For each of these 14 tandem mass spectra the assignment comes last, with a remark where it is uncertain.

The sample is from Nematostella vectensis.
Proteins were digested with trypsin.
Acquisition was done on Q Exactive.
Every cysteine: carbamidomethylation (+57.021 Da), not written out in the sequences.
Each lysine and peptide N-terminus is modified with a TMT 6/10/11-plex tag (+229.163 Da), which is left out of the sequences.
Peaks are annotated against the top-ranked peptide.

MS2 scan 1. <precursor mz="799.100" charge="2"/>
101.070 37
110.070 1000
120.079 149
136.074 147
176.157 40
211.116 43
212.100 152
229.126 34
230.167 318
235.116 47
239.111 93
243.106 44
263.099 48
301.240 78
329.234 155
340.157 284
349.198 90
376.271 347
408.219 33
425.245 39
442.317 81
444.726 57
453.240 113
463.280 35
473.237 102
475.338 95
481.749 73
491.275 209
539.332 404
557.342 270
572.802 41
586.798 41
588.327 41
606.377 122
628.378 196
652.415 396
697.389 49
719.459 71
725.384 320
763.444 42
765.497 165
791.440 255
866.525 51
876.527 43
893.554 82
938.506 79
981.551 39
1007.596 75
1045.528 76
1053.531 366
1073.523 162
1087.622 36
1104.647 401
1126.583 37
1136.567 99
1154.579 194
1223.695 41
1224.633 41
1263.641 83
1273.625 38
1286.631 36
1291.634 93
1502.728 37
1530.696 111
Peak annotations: none made
Peptide candidates: no reliable match

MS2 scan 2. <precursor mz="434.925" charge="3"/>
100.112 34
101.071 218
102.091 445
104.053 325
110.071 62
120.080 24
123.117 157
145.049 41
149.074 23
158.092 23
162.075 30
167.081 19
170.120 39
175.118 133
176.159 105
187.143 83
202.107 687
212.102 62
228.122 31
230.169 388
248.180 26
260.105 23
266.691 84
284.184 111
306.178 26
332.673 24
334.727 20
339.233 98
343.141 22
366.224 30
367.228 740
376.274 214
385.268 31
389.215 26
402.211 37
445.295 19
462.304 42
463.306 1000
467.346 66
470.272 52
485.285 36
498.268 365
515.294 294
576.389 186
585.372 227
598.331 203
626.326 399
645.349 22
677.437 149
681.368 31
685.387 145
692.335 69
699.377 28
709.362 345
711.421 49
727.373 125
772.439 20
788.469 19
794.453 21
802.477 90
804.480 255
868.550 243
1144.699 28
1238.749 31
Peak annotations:
imm(Q): 101.071
imm(M): 104.053
imm(H): 110.071
whole tag: 230.169
int(MQ): 260.105
a1: 339.233
b1: 367.228
y1: 376.274
y2-H2O: 445.295
y2: 463.306
a2: 470.272
b2: 498.268
y3: 576.389
a3: 598.331
b3: 626.326
y4: 677.437
a4: 699.377
b4-H2O: 709.362
b4: 727.373
y5-NH3: 788.469
Peptide candidates:
- HMQTISK [95%]

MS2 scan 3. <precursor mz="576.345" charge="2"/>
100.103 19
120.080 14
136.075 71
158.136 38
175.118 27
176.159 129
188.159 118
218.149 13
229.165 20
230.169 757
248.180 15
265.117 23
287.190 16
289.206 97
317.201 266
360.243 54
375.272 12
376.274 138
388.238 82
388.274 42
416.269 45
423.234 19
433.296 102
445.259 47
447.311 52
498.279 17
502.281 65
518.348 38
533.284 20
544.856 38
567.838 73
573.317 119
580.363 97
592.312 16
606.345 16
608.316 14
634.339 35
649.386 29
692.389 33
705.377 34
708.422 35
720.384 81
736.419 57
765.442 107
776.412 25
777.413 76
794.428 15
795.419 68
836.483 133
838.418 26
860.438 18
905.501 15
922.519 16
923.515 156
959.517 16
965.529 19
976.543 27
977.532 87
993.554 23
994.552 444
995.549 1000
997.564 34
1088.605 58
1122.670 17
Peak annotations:
whole tag: 230.169
a1: 289.206
b1: 317.201
y1: 376.274
a2: 388.274
b2: 416.269
y2: 447.311
y3: 518.348
a4: 606.345
b4: 634.339
y4: 649.386
b5: 705.377
y5: 736.419
b6: 776.412
Peptide candidates:
- SVSMAAK [95%]

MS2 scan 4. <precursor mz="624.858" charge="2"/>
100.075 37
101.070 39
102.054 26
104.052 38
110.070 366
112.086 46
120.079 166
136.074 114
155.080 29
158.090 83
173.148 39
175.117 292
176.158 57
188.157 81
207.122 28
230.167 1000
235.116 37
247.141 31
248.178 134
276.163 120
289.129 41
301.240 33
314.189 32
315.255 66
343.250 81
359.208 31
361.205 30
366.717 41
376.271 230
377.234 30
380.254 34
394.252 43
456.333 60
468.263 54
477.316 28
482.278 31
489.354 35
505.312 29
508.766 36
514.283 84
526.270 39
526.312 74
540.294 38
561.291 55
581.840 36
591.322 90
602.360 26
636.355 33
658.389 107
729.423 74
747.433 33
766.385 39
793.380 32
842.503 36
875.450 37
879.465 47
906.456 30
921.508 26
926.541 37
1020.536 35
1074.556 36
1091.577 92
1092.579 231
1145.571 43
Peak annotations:
imm(M): 104.052
imm(R-NH3): 112.086
y1-NH3: 158.090
y1: 175.117
whole tag: 230.167
y2-NH3: 289.129
a1: 315.255
b1: 343.250
b2: 456.333
y5: 591.322
b4: 658.389
b5: 729.423
y7: 793.380
b6: 842.503
y8: 906.456
Peptide candidates:
- LISDALTMR [80%]

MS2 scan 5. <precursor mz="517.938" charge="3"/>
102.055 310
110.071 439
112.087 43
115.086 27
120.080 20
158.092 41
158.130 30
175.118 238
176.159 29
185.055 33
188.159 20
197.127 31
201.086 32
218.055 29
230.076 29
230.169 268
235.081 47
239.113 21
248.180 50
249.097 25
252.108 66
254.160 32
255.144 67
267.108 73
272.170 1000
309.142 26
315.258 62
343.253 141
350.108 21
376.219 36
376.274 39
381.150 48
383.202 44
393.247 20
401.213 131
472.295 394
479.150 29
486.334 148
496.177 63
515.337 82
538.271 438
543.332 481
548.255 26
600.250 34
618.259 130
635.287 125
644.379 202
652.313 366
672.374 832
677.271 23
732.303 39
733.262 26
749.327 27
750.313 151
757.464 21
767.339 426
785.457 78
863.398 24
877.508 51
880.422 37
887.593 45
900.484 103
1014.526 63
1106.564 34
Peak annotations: none made
Peptide candidates: no reliable match

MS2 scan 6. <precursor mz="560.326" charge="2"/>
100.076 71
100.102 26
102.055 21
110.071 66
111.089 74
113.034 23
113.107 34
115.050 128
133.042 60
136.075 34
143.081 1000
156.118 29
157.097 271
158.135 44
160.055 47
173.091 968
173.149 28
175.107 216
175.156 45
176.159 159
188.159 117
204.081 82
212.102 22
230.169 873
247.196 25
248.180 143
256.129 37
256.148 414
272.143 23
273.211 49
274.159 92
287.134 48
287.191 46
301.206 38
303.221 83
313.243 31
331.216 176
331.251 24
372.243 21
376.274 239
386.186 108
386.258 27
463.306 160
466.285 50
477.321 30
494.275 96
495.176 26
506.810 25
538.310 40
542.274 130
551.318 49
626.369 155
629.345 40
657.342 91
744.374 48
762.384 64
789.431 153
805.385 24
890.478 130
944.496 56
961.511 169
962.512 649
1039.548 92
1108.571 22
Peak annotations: none made
Peptide candidates: none found

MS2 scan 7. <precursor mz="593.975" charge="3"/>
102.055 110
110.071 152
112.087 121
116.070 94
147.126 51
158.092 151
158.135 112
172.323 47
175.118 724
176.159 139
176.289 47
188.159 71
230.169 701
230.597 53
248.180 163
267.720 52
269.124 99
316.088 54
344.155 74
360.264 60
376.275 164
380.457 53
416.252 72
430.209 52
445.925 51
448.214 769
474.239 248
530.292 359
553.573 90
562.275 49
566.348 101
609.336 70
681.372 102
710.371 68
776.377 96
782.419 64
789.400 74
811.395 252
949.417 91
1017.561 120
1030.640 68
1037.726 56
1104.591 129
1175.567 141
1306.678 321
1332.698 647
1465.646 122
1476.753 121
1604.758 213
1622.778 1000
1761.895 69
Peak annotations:
imm(E): 102.055
imm(R-NH3): 112.087
y1-NH3: 158.092
y1: 175.118
whole tag: 230.169
y3-NH3: 344.155
b3^2+: 416.252
y4-H2O: 430.209
y4: 448.214
b2: 474.239
b7^2+: 609.336
b9^2+: 710.371
y9: 949.417
b5: 1017.561
b6: 1104.591
y10: 1306.678
b8: 1332.698
b10: 1476.753
Peptide candidates:
- EDKGESLDSGER [98%]

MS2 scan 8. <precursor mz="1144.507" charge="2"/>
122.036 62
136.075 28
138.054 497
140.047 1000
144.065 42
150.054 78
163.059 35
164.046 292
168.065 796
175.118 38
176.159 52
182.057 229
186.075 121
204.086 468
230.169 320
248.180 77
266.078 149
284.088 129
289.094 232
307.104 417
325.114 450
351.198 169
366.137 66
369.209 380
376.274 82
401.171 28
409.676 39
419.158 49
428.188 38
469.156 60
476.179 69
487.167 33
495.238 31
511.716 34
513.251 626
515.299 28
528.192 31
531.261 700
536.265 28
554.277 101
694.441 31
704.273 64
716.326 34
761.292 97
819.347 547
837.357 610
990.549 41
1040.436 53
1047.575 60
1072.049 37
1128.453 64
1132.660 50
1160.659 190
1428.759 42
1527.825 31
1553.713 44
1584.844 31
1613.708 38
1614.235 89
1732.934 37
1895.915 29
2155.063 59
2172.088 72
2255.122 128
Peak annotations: none made
Peptide candidates: none found

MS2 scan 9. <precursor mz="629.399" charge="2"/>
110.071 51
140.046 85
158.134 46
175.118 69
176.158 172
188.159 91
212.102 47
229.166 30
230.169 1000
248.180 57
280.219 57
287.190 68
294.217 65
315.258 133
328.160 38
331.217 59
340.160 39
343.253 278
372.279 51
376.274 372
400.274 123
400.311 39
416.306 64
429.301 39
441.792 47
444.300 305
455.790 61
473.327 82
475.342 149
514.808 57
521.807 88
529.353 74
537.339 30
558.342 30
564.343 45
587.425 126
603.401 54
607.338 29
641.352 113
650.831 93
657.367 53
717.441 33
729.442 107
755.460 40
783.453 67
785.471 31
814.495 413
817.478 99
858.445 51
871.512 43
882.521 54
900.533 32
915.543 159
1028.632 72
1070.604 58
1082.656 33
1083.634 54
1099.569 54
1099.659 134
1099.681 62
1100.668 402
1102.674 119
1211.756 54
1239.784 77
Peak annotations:
whole tag: 230.169
a1: 315.258
int(PNQ): 340.160
b1: 343.253
y1: 376.274
a2: 416.306
b2: 444.300
y2: 475.342
y3: 603.401
y4: 717.441
a5: 755.460
b5: 783.453
y5: 814.495
b6: 882.521
y6: 915.543
Peptide candidates:
- LTPNQVK [90%]

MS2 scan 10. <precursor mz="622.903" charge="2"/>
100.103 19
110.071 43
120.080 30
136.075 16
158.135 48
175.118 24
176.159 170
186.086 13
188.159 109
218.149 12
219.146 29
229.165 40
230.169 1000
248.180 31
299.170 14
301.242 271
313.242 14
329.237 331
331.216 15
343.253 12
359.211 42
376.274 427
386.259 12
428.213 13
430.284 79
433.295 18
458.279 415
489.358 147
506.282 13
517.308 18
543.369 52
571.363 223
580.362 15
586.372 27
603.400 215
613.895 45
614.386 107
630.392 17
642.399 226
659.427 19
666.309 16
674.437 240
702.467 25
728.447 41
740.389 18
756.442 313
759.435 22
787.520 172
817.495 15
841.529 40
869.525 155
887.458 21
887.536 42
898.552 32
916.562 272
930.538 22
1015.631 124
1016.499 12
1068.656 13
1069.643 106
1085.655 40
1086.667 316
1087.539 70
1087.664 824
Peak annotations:
int(QG): 186.086
whole tag: 230.169
int(IQG): 299.170
a1: 301.242
b1: 329.237
y1: 376.274
int(EIQG): 428.213
a2: 430.284
b2: 458.279
y2: 489.358
a3: 543.369
b3: 571.363
p-H2O^2+: 613.895
p-NH3^2+: 614.386
y4: 674.437
a5: 728.447
b5: 756.442
y5: 787.520
a6: 841.529
b6: 869.525
y6-H2O: 898.552
y6: 916.562
Peptide candidates:
- VEIQGLK [55%]
- VVDVNLK [5%]

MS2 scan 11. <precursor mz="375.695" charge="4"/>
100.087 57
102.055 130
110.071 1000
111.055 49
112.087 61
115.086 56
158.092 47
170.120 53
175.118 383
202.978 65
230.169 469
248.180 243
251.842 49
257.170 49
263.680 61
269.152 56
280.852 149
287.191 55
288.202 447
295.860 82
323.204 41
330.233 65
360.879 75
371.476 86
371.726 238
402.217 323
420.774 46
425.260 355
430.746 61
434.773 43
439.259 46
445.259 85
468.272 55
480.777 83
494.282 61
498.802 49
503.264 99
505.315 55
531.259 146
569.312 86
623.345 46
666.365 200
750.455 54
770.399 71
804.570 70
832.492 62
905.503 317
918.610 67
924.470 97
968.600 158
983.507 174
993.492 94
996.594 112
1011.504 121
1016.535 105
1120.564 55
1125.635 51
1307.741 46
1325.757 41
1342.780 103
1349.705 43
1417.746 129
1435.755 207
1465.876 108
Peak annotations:
imm(E): 102.055
imm(H): 110.071
imm(R-NH3): 112.087
y1-NH3: 158.092
y1: 175.118
whole tag: 230.169
b1: 287.191
y2: 288.202
b2: 402.217
y3: 425.260
y4-H2O: 494.282
a3: 503.264
b3: 531.259
y5: 569.312
y6: 666.365
b5-CH4SO: 770.399
y8-CH4SO: 905.503
b7-CH4SO: 924.470
b8-CH4SO: 1011.504
Peptide candidates:
- GDEM[Oxidation]RPGSHIR [99%]

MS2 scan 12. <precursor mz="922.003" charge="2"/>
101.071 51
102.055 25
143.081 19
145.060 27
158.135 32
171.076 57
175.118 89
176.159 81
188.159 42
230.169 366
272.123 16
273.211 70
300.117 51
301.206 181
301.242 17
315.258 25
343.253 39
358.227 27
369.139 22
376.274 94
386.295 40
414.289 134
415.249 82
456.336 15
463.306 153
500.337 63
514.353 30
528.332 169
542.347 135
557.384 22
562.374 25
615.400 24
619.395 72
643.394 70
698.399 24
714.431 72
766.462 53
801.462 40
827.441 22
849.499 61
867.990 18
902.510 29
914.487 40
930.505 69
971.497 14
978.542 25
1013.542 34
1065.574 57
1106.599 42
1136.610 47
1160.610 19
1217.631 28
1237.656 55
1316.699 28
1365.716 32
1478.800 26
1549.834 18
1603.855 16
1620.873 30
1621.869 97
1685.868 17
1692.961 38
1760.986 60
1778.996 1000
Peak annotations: none made
Peptide candidates: unknown

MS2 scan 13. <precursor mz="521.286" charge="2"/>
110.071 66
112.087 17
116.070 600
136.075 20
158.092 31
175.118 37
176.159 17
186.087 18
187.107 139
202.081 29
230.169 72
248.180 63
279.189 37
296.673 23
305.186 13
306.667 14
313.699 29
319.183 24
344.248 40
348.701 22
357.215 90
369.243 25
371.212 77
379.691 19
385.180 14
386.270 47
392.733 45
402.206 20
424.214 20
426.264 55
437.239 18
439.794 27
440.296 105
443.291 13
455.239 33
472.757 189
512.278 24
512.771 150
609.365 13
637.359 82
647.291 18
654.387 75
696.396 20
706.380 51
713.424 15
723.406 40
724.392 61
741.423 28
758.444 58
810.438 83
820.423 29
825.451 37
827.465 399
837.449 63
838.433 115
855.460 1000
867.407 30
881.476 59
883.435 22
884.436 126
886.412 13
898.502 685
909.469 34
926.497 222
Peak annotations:
imm(R-NH3): 112.087
y1: 116.070
int(NA-CO): 158.092
int(NA): 186.087
y2: 187.107
int(NS): 202.081
whole tag: 230.169
b4-NH3^2+: 319.183
b5^2+: 371.212
b1: 386.270
b2-NH3: 426.264
b2: 443.291
b7-NH3^2+: 455.239
p-H2O^2+: 512.278
p-NH3^2+: 512.771
b4-NH3: 637.359
b4: 654.387
a5: 713.424
b5-H2O: 723.406
b5-NH3: 724.392
b5: 741.423
a6: 827.465
b6-H2O: 837.449
b6-NH3: 838.433
b6: 855.460
a7: 898.502
b7-NH3: 909.469
b7: 926.497
Peptide candidates:
- RGPNSNAP [90%]

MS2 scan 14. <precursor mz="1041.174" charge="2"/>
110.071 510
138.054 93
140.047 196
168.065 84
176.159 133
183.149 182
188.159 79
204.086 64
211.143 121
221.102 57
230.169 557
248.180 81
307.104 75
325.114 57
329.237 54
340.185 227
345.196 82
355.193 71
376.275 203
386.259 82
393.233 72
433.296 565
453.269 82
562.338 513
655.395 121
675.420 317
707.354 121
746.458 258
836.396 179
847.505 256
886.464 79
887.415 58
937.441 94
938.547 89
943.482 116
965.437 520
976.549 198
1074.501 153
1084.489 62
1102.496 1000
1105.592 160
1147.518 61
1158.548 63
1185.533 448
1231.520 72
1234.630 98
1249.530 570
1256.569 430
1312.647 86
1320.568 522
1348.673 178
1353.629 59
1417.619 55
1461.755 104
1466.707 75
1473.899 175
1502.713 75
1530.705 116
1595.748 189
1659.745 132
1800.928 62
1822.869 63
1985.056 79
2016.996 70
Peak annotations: none made
Peptide candidates: unidentified